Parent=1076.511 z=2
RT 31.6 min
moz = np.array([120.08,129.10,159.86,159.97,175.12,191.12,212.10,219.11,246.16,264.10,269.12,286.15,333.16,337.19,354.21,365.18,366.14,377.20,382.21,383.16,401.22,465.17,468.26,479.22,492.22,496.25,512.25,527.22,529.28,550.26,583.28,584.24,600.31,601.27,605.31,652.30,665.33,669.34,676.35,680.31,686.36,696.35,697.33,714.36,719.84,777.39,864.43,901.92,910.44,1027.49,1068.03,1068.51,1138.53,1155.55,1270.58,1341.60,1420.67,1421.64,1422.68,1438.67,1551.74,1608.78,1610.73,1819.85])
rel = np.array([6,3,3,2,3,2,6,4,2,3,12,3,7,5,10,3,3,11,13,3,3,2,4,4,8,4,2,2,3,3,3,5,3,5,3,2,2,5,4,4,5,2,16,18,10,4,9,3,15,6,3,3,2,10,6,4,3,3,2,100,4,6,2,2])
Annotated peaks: 175.12 y_1 +R | 246.16 y_2 +A | 377.20 y_3 +M | 492.22 y_4 +D | 605.31 y_5 +I | 676.35 y_6 +A | 777.39 y_7 +T | 864.43 y_8 +S | 1027.49 y_9 +Y | 1155.55 y_10 +Q | 1270.58 y_11 +D | 1341.60 y_12 +A | 1438.67 y_13 +P | 719.84 y_13^2 | 1551.74 y_14 +L | 1608.78 y_15 +G | 1819.85 y_17 +PN | 910.44 y_17^2 | 219.11 b_2 +FA | 333.16 b_3 +N | 601.27 b_6 +PNG | 714.36 b_7 +L | 1138.53 y_10-NH3 | 1421.64 y_13-NH3 | 901.92 y_17-NH3^2 | 527.22 b_5-NH3 | 584.24 b_6-NH3 | 696.35 b_7-H2O | 697.33 b_7-NH3 | 191.12 a_2 | 686.36 a_7 | 212.10 int. NP | 269.12 int. PNG | 382.21 int. PNGL | 120.08 imm(F)
Possible identities:
  FANPNGLPADQYSTAIDMAR (near certain)
Modified residues: none
Molecular formula: C93H142N26O31S
Cleavages seen: 17 of 19
Source protein: Serine-type D-Ala-D-Ala carboxypeptidase (Amuc_0444, B2UNH0)
Location: 189-208
Residues the ladder does not order: F1-A2, P4-N5

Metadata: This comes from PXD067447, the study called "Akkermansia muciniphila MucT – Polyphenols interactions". The material is from Akkermansia muciniphila ATCC BAA-835. Recorded for this sample: strain: MucT (ATCC BAA-835); material: cells; medium: basal medium; treatment: vehicle control; time: 12 h. Enzymatic digestion was performed using trypsin. Which instrument and fragmentation? Orbitrap Exploris 480 and HCD.